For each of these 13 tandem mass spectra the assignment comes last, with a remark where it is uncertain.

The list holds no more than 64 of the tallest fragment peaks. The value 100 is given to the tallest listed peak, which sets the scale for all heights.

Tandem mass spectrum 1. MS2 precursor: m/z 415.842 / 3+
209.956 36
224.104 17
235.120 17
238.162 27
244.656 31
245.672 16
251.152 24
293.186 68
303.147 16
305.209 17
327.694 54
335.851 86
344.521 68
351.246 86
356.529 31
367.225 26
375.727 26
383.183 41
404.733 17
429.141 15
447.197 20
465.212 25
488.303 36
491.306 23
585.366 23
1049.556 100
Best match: GS[Phospho]PATS[Phospho]PHLGR[Label:13C(6)] [90%]
Modifications: phosphorylation on S2, phosphorylation on S6 and a heavy SILAC label on R11 | Elemental formula: C39[13C]6H76N16O21P2 | Residues the ladder does not order: G1-S6, G10-R11
Peak labels: [(224.104, "b3-H3PO4"), (235.120, "int PH"), (238.162, "y2"), (244.656, "y4^2+"), (251.152, "int HL"), (293.186, "y5^2+"), (327.694, "y6-H3PO4^2+"), (351.246, "y3"), (383.183, "precursor-H3PO4^3+"), (488.303, "y4"), (585.366, "y5")]

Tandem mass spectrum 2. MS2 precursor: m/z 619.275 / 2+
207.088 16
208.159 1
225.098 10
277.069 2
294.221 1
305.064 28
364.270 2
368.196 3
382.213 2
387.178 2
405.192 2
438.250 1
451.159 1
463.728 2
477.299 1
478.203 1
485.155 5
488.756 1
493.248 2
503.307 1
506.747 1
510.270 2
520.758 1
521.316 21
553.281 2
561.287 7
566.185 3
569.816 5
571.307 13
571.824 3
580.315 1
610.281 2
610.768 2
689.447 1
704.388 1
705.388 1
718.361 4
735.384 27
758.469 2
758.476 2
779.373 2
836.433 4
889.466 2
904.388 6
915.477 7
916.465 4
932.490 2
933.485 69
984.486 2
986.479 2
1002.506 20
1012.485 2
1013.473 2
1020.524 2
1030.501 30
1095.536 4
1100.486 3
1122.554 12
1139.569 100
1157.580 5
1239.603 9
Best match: HS[Phospho]PTPQQSNR[Label:13C(6)] [99%]
Modifications: phosphorylation on S2 and a heavy SILAC label on R10 | Elemental formula: C40[13C]6H75N18O20P | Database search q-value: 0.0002 | Residues the ladder does not order: P5-Q6, S8-R10
Peak labels: [(207.088, "b2-H3PO4"), (277.069, "a2"), (305.064, "b2"), (368.196, "y6^2+"), (382.213, "y3"), (405.192, "b4-H3PO4"), (485.155, "b4-H2O"), (493.248, "y4-NH3"), (510.270, "y4"), (718.361, "y6-NH3"), (735.384, "y6"), (836.433, "y7"), (915.477, "y8-H2O"), (916.465, "y8-NH3"), (933.485, "y8"), (1002.506, "y9-H3PO4"), (1100.486, "y9")]

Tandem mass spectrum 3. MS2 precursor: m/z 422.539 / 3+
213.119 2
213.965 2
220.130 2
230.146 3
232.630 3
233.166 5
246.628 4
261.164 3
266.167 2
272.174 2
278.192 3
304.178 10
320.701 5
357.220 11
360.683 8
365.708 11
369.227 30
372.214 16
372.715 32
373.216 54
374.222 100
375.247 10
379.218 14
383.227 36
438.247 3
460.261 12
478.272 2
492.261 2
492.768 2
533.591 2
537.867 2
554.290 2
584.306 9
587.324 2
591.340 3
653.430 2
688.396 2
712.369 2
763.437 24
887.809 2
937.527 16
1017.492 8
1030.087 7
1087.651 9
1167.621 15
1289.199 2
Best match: R[Label:13C(6)]DVDLDLS[Phospho]DK[Label:2H(4)] [40%]
Peak labels: [(246.628, "b4^2+"), (266.167, "y2"), (360.683, "b6^2+"), (492.261, "b4"), (587.324, "b5-H2O"), (1017.492, "b9-H3PO4")]

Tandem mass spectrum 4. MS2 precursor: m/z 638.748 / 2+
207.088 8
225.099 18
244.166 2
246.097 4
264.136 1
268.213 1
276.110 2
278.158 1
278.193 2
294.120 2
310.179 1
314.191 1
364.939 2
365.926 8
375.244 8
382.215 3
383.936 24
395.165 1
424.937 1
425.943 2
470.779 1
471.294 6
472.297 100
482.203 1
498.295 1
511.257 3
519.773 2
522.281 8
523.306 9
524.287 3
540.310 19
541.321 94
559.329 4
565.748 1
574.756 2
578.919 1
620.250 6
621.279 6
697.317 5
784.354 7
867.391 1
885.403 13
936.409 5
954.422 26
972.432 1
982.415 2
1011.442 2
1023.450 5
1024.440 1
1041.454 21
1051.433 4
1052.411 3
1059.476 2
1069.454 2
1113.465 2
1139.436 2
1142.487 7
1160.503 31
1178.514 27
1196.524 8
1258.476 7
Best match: HSS[Phospho]TSGEESNR[Label:13C(6)] [95%]
Modifications: phosphorylation on S3 and a heavy SILAC label on R11 | Elemental formula: C38[13C]6H72N17O25P | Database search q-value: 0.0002 | Residues the ladder does not order: G6-E7, S9-R11
Peak labels: [(207.088, "b2-H2O"), (225.099, "b2"), (278.158, "y2-NH3"), (294.120, "b3-H3PO4"), (382.215, "y3"), (395.165, "b4-H3PO4"), (482.203, "b5-H3PO4"), (511.257, "y4"), (697.317, "y6"), (784.354, "y7"), (867.391, "y8-H2O"), (885.403, "y8"), (954.422, "y9-H3PO4"), (1041.454, "y10-H3PO4"), (1139.436, "y10")]

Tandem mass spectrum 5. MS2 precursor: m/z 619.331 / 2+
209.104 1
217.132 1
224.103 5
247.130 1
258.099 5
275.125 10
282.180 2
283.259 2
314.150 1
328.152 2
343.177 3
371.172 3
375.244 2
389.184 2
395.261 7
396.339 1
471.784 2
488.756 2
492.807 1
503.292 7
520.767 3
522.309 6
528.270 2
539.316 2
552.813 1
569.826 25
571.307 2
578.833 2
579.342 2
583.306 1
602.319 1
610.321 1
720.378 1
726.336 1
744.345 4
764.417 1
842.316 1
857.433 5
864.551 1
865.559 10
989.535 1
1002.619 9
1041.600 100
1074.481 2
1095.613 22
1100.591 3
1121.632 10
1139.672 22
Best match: HHAS[Phospho]ISELK[Label:2H(4)]K[Label:2H(4)] [80%]; or HHASIS[Phospho]ELK[Label:2H(4)]K[Label:2H(4)] [20%]
Localization is not certain.
Peak labels, taking the likeliest candidate: [(247.130, "a2"), (275.125, "b2"), (283.259, "y2"), (328.152, "b3-H2O"), (396.339, "y3"), (528.270, "b5-H3PO4"), (610.321, "precursor-H2O^2+"), (744.345, "b7-H3PO4"), (842.316, "b7"), (857.433, "b8-H3PO4"), (865.559, "y8-H3PO4"), (989.535, "b9-H3PO4"), (1002.619, "y9-H3PO4"), (1100.591, "y9")]

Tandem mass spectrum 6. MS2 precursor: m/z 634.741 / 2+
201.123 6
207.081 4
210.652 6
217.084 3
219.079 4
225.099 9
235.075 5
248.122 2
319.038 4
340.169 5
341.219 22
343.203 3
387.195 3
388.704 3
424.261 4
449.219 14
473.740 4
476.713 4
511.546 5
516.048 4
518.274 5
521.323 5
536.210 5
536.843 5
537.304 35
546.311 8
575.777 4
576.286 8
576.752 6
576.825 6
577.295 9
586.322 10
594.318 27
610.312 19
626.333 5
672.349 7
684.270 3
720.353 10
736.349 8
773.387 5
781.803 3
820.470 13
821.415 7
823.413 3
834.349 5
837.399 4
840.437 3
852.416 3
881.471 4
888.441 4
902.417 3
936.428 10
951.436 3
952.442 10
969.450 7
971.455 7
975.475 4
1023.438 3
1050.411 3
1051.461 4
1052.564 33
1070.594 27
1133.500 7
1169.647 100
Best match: MSDTGS[Phospho]PGM[Oxidation]QR[Label:13C(6)] [50%]
Peak labels: [(219.079, "b2"), (340.169, "y6-H3PO4^2+"), (476.713, "y9-H3PO4^2+"), (546.311, "y5-CH4SO"), (610.312, "y5"), (736.349, "y7-H3PO4"), (837.399, "y8-H3PO4"), (952.442, "y9-H3PO4"), (1050.411, "y9")]

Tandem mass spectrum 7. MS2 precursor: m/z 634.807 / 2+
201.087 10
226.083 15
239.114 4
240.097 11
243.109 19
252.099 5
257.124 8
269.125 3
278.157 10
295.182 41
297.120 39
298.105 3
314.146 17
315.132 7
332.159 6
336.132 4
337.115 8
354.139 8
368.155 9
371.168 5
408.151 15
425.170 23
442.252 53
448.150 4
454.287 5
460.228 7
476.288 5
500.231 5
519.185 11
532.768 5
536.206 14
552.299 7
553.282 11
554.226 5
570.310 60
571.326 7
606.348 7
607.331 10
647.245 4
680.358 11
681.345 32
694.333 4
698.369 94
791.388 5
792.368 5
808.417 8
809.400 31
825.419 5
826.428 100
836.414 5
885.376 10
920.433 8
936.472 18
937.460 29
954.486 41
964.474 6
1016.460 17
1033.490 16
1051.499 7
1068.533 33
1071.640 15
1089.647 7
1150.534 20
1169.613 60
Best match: EANQQQQFNR[Label:13C(6)] [99%]
Modifications: a heavy SILAC label on R10 | Elemental formula: C45[13C]6H79N19O19 | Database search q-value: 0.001 | Residues the ladder does not order: E1-A2, N9-R10
Peak labels: [(201.087, "b2"), (243.109, "int NQ"), (257.124, "int QQ"), (278.157, "y2-NH3"), (295.182, "y2"), (297.120, "b3-H2O"), (298.105, "b3-NH3"), (314.146, "int ANQ"), (315.132, "b3"), (371.168, "int NQQ"), (442.252, "y3"), (552.299, "y4-H2O"), (553.282, "y4-NH3"), (554.226, "b5-NH3"), (570.310, "y4"), (681.345, "y5-NH3"), (698.369, "y5"), (809.400, "y6-NH3"), (826.428, "y6"), (937.460, "y7-NH3"), (954.486, "y7"), (1051.499, "y8-NH3"), (1068.533, "y8")]

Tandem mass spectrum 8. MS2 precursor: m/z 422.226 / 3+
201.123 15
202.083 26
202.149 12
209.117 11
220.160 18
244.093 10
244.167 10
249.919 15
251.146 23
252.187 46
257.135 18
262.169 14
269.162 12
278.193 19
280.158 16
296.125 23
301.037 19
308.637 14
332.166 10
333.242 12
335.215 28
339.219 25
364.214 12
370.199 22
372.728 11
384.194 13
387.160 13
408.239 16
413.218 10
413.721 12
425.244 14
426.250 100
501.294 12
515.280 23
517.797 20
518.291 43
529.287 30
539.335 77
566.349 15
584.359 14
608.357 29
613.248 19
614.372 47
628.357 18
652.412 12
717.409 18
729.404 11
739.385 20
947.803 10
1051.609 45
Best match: SK[Label:2H(4)]S[Phospho]PEILSSTK[Label:2H(4)] [90%]; or S[Phospho]K[Label:2H(4)]SPEILSSTK[Label:2H(4)] [10%]
Localization is not certain.
Modifications: a SILAC label on K2, phosphorylation on S3 and a SILAC label on K11 | Elemental formula: C50H82[2H]8N13O22P | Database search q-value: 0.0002 | Residues the ladder does not order: S1-K2, P4-E5, T10-K11
Peak labels, taking the likeliest candidate: [(202.149, "b2-H2O"), (220.160, "b2"), (252.187, "y2"), (339.219, "y3"), (387.160, "b3"), (408.239, "y4-H2O"), (426.250, "y4"), (515.280, "b5-H3PO4"), (539.335, "y5"), (613.248, "b5"), (628.357, "b6-H3PO4"), (652.412, "y6")]

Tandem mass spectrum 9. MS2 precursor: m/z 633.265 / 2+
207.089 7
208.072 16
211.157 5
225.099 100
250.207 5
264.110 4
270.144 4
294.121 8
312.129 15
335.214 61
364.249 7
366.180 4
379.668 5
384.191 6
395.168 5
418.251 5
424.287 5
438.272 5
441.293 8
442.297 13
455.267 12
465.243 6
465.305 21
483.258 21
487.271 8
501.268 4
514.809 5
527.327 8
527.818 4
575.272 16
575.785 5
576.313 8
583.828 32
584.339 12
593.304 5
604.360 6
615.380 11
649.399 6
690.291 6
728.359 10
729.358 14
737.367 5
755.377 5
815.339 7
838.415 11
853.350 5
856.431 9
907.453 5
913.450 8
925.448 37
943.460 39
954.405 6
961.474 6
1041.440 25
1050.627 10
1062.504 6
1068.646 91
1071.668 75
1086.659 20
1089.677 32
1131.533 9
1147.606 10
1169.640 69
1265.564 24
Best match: SHSTYSST[Phospho]PGR[Label:13C(6)] [85%]; or SHSTYSS[Phospho]TPGR[Label:13C(6)] [5%]; or SHSTYS[Phospho]STPGR[Label:13C(6)] [5%]
Localization is not certain.
Modifications: phosphorylation on T8 and a heavy SILAC label on R11 | Elemental formula: C42[13C]6H75N16O22P | Residues the ladder does not order: S1-H2, S6-T8, P9-R11
Peak labels, taking the likeliest candidate: [(207.089, "b2-H2O"), (225.099, "b2"), (294.121, "b3-H2O"), (312.129, "b3"), (335.214, "y3"), (395.168, "b4-H2O"), (418.251, "y4-H3PO4"), (690.291, "y6"), (755.377, "y7-H3PO4"), (853.350, "y7"), (856.431, "y8-H3PO4"), (943.460, "y9-H3PO4"), (954.405, "y8"), (1041.440, "y9")]

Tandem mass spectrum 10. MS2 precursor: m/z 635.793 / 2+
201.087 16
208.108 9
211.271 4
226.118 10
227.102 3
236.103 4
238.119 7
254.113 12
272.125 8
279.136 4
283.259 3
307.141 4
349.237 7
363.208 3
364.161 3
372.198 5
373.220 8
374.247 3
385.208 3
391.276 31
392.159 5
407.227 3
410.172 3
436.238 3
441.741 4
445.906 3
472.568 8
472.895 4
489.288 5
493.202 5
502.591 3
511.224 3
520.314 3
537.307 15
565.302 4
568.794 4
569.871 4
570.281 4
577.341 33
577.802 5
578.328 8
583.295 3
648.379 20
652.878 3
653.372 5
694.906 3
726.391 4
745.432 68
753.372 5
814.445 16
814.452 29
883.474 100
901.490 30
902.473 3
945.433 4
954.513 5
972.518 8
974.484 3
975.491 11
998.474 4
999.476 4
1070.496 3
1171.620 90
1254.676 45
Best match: EAASS[Phospho]PAGEPLR[Label:13C(6)] [95%]; or EAAS[Phospho]SPAGEPLR[Label:13C(6)] [5%]
Localization is not certain.
Modifications: phosphorylation on S5 and a heavy SILAC label on R12 | Elemental formula: C43[13C]6H82N15O22P | Residues the ladder does not order: E1-A2, S4-S5, P10-R12
Peak labels, taking the likeliest candidate: [(201.087, "b2"), (226.118, "int PAG"), (254.113, "b3-H2O"), (272.125, "b3"), (373.220, "y7^2+"), (374.247, "y3-NH3"), (391.276, "y3"), (520.314, "y4"), (565.302, "int PAGEPL"), (577.341, "y5"), (648.379, "y6"), (745.432, "y7"), (814.452, "y8-H3PO4"), (901.490, "y9-H3PO4"), (972.518, "y10-H3PO4"), (1070.496, "y10")]

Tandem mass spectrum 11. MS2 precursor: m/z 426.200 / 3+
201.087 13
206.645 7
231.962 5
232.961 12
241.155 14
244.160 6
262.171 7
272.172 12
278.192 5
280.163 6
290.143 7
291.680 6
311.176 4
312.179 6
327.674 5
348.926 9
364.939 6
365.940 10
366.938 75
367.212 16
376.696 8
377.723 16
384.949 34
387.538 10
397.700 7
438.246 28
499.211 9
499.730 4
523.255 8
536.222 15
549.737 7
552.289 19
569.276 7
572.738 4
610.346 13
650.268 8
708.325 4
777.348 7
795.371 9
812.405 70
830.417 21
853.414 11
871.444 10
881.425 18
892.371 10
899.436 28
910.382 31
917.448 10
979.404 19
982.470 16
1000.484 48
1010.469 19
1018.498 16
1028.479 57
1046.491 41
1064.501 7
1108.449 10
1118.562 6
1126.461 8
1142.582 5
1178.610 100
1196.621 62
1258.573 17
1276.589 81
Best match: R[Label:13C(6)]SR[Label:13C(6)]S[Phospho]ESDSEK[Label:2H(4)] [80%]; or R[Label:13C(6)]S[Phospho]R[Label:13C(6)]SESDSEK[Label:2H(4)] [20%]
Localization is not certain.
Peak labels, taking the likeliest candidate: [(206.645, "b3^2+"), (241.155, "b4-H3PO4^2+"), (262.171, "y2-H2O"), (290.143, "b4^2+"), (367.212, "y3"), (499.211, "b8^2+"), (569.276, "y5"), (610.346, "b5-H3PO4"), (708.325, "b5"), (777.348, "b6-H2O"), (812.405, "b7-H3PO4"), (892.371, "b7-H2O"), (899.436, "b8-H3PO4"), (910.382, "b7"), (979.404, "b8-H2O"), (1028.479, "b9-H3PO4"), (1108.449, "b9-H2O"), (1126.461, "b9"), (1276.589, "precursor")]

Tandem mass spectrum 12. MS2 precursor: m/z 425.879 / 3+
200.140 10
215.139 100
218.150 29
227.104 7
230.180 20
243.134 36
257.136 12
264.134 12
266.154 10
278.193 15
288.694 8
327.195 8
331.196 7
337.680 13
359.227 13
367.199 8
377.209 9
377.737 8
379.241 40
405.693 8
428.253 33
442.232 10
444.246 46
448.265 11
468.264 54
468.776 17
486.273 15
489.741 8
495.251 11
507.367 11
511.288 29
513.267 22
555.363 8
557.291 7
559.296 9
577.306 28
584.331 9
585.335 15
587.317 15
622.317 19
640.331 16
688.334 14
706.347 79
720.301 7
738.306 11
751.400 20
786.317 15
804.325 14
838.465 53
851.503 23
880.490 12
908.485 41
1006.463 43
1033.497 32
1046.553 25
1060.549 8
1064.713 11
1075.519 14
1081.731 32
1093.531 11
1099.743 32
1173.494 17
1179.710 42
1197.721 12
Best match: LEPK[Label:2H(4)]EES[Phospho]PTR[Label:13C(6)] [99%]
Modifications: a SILAC label on K4, phosphorylation on S7 and a heavy SILAC label on R10 | Elemental formula: C44[13C]6H81[2H]4N14O22P | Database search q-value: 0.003 | Residues the ladder does not order: L1-E2, P3-K4, E5-S7, P8-R10
Peak labels: [(215.139, "a2"), (243.134, "b2"), (379.241, "y3"), (448.265, "y4-H3PO4"), (468.264, "y8-H3PO4^2+"), (577.306, "y5-H3PO4"), (584.331, "b5-NH3"), (706.347, "y6-H3PO4"), (786.317, "y6-H2O"), (804.325, "y6"), (838.465, "y7-H3PO4"), (1033.497, "y8")]

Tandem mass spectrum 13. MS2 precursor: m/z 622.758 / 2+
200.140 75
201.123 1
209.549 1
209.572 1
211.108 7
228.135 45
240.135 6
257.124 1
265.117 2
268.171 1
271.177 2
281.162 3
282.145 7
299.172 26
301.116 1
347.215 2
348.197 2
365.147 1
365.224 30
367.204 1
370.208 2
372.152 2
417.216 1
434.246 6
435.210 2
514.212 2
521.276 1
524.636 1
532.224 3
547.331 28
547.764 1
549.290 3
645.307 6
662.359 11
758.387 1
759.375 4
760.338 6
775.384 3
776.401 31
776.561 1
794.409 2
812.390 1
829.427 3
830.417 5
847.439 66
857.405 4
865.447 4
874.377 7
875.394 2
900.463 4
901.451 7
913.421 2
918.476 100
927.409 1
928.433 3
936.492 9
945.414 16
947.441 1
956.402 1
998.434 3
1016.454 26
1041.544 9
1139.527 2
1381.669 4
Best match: M[Oxidation]S[Phospho]VSVLS[Phospho]PSR[Label:13C(6)] [60%]; or M[Oxidation]SVS[Phospho]VLS[Phospho]PSR[Label:13C(6)] [20%]
Localization is not certain.
Peak labels, taking the likeliest candidate: [(268.171, "y2"), (347.215, "y3-H2O"), (348.197, "y3-NH3"), (365.224, "y3"), (434.246, "y4-H3PO4"), (514.212, "y4-H2O"), (532.224, "y4"), (547.331, "y5-H3PO4"), (645.307, "y5")]

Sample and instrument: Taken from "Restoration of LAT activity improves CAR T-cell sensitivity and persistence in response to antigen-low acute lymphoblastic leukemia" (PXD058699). Derived from Homo sapiens. The study asks why CD22BBz CAR T-cells respond poorly to antigen-low leukemia, using SILAC phosphoproteomics. CD22BBz CAR Jurkat cells were co-incubated for 15 minutes with NALM6 cells expressing wild-type or low CD22. Heavy and light CAR-Jurkat cells were mixed per replicate, with label-flip in two of four replicates. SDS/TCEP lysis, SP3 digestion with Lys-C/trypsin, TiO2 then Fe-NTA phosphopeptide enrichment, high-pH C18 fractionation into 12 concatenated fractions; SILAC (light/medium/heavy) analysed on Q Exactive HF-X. Protease for the digest: trypsin. Instrument used: Q Exactive HF-X. These are deconvoluted peaks, so an ion of higher charge, the precursor included, can appear at its 1+ m/z.